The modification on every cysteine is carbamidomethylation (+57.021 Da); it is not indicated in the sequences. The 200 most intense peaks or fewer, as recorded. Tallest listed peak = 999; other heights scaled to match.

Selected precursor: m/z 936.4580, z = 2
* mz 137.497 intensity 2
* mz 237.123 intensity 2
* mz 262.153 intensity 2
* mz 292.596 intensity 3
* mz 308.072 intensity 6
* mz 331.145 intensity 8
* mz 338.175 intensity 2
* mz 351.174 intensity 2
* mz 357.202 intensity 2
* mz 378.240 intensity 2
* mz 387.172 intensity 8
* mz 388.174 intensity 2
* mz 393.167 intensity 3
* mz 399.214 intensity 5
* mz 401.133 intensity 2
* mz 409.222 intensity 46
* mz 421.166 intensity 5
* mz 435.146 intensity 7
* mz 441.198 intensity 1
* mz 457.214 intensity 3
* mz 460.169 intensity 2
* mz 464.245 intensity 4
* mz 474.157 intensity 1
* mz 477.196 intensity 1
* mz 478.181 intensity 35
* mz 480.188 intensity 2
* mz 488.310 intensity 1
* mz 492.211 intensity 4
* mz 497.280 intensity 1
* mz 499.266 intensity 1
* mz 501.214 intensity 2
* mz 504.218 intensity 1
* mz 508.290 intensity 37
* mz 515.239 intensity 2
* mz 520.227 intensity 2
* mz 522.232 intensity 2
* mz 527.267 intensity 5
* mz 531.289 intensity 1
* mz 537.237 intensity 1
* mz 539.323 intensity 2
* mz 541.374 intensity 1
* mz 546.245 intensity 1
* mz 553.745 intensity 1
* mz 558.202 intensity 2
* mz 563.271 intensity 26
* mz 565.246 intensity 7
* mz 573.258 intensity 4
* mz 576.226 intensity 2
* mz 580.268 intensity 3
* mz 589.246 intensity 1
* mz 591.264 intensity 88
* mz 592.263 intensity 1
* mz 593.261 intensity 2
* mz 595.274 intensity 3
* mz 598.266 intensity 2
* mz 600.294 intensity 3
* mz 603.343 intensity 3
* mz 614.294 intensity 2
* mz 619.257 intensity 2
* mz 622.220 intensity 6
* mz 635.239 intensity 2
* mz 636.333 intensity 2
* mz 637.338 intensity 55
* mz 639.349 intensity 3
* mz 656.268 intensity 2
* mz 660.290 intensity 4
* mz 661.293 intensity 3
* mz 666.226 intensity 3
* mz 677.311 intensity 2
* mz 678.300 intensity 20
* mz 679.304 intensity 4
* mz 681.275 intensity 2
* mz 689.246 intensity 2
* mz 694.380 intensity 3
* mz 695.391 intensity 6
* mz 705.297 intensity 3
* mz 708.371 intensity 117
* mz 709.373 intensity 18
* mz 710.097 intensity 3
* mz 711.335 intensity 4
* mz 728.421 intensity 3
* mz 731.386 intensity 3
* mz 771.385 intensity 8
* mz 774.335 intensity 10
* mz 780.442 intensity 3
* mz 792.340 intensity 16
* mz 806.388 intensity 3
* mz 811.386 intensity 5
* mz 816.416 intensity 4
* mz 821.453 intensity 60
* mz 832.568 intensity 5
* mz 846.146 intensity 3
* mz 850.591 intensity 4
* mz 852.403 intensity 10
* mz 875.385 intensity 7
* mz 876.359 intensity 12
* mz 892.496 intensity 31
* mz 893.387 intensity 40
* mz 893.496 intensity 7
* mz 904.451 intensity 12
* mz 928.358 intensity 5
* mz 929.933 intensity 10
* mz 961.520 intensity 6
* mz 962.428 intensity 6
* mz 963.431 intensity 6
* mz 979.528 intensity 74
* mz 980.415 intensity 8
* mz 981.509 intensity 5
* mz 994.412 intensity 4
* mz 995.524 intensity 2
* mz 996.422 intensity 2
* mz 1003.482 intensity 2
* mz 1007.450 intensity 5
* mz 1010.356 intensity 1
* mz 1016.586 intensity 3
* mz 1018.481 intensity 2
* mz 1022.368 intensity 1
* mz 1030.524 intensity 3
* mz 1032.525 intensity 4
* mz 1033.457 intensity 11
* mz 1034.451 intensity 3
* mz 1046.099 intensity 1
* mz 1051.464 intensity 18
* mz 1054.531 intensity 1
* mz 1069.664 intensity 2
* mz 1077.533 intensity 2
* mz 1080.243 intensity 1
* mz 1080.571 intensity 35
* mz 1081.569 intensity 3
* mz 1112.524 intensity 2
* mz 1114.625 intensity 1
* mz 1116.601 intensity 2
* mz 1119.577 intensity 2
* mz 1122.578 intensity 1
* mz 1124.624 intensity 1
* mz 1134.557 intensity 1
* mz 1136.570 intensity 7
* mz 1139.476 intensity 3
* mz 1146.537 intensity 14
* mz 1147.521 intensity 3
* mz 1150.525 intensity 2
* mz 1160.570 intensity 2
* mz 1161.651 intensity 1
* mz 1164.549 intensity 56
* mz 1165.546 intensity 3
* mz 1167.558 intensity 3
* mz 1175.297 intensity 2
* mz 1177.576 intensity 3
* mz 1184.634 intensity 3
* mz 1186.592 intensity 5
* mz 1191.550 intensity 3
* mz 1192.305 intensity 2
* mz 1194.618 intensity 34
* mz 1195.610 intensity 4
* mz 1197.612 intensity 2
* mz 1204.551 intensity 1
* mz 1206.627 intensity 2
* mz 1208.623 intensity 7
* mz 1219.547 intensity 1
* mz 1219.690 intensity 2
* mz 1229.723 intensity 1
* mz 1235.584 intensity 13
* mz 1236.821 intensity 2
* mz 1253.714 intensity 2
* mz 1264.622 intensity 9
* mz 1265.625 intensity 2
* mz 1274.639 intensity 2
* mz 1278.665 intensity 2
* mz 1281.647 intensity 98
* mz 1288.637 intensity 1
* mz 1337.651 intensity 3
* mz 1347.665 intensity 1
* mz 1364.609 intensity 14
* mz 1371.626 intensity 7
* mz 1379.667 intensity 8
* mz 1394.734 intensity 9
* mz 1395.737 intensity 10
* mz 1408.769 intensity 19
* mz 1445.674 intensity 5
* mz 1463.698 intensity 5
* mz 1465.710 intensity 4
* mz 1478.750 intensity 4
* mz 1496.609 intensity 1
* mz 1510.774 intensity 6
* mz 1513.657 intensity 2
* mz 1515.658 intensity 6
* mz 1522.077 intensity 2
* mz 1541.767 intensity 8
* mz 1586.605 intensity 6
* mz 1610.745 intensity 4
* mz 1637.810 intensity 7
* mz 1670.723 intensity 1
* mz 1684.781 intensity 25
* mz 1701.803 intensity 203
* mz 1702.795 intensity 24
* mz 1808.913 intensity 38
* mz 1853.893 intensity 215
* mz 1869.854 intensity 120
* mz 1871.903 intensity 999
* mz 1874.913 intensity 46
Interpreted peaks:
- y2 +SR, 262.153
- y3 +F, 409.222
- y4 +V, 508.290
- y5 +E, 637.338
- y6 +A, 708.371
- y7 +I, 821.453
- y8 +A, 892.496
- y9 +S, 979.528
- y10 +T, 1080.571
- y11 +N, 1194.618
- y12 +S, 1281.647
- y13 +I, 1394.734
- y14 +M[+15.9949], 1541.767
- y14++, 771.385
- y15 +C, 1701.803
- b3 +AVC, 331.145
- b4 +M[+15.9949], 478.181
- b5 +I, 591.264
- b6 +S, 678.300
- b7 +N, 792.340
- b8 +T, 893.387
- b9 +S, 980.415
- b10 +A, 1051.464
- b11 +I, 1164.549
- b12 +A, 1235.584
- b13 +E, 1364.609
- b14 +V, 1463.698
- b15 +F, 1610.745
- y9-H2O, 961.520
- y11-NH3, 1177.576
- y12-NH3, 1264.622
- y15-CH4SO, 1637.810
- y15-NH3, 1684.781
- b4-H2O, 460.169
- b5-CH4SO, 527.267
- b5-H2O, 573.258
- b6-H2O, 660.290
- b7-H2O, 774.335
- b8-H2O, 875.385
- b8-NH3, 876.359
- b10-H2O, 1033.457
- b11-H2O, 1146.537
- b11-NH3, 1147.521
- b14-H2O, 1445.674
- a5, 563.271
- precursor, 1871.903
- internal VCM[+15.9949]I, 520.227
- b5 13C, 592.263
- b6-H2O 13C, 661.293
- b6 13C, 679.304
- y6 13C, 709.373
- y8 13C, 893.496
- y10 13C, 1081.569
- b11 13C, 1165.546
- y12-NH3 13C, 1265.625
- y13 13C, 1395.737
- y15 13C, 1702.795
Suggested sequence: AVCM[+15.9949]ISNTSAIAEVFSR
Estimated probability: 0.99
Alternatives: none
Modified residues: oxidation on M4 | Molecular formula: C78H130N22O27S2 | Precursor error: +5.2 ppm | Share of listed intensity explained: 74% | Cleavages seen: 14 of 16 | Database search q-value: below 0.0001

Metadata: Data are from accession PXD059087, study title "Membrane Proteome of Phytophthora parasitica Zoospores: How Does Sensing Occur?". Source species: Phytophthora nicotianae. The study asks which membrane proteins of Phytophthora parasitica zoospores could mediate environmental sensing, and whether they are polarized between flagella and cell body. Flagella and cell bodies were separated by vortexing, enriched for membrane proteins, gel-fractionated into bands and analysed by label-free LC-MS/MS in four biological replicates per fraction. Experimental condition: material: zoospore flagella membrane fraction; time: zoospore stage; medium: V8 liquid medium, then 2% water agar for 7 days, zoospores released in water; extract: membrane-enriched (Mem-PER), SDS-PAGE gel band in-gel tryptic digest. The digestion used trypsin. MS/MS acquired on timsTOF Pro.